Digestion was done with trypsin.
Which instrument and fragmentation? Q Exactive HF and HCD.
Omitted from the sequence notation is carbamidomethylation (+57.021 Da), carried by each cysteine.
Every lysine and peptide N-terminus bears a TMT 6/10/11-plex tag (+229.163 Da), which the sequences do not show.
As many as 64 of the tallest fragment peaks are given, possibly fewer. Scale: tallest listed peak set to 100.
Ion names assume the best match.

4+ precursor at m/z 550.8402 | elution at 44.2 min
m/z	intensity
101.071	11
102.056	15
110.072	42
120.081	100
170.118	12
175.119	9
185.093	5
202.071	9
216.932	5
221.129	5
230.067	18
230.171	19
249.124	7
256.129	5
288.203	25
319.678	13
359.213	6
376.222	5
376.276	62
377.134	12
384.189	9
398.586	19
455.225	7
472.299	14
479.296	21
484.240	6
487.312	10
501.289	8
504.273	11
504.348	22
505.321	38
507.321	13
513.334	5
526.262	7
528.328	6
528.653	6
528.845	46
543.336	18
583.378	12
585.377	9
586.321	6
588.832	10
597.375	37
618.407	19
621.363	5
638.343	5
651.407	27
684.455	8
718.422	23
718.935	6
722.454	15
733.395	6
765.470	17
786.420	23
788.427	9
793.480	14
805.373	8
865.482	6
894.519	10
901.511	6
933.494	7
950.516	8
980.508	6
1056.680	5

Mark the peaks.
y1+ +K (376.276); y2+ +E (505.321); y3+ +L (618.407); y4+ +F (765.470); y5+ +E (894.519); b5+ (1056.680); b5++ (528.845); b6++ +H (597.375); b6+++ (398.586); b8+++ +LE (479.296); y2-H2O+ (487.312); immonium Q (101.071); immonium E (102.056); immonium H (110.072); immonium F (120.081); cleaved tag (230.171)

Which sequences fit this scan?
{"KVQLEHLEFLEK": 0.99}